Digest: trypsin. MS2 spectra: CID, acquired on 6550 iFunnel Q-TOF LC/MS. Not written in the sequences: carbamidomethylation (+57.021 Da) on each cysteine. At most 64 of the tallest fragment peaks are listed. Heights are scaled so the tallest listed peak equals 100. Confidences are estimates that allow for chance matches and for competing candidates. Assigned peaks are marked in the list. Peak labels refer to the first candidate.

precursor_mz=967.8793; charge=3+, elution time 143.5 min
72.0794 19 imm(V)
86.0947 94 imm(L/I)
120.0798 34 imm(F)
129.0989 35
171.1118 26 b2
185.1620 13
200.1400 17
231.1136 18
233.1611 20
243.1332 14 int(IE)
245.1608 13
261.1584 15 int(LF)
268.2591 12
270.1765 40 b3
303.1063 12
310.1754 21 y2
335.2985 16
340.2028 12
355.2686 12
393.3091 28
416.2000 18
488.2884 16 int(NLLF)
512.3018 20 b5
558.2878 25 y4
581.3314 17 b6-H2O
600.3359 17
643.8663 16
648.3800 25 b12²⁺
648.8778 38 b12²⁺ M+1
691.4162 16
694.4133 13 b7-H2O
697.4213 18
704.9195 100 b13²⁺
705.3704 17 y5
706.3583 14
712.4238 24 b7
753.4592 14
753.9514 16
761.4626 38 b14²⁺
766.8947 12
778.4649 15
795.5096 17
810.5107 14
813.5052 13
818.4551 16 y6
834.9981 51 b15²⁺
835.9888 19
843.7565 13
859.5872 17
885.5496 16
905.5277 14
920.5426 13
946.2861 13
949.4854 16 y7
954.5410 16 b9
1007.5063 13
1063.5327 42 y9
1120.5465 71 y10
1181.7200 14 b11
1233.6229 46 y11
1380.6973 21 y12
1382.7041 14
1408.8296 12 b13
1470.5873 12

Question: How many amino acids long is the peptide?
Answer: 26 residues.

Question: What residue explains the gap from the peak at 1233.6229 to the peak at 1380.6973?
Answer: The gap comes to 147.0744. The residue that fits is phenylalanine (F), residue mass 147.0684.

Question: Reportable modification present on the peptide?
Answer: Negative.

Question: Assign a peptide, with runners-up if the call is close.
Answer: IGVIESLLEKVNLLFLGGGMIFTFYK, probability 0.99

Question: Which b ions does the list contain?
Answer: b2, b3, b5, b7, b9, b11, b12, b13, b14 and b15.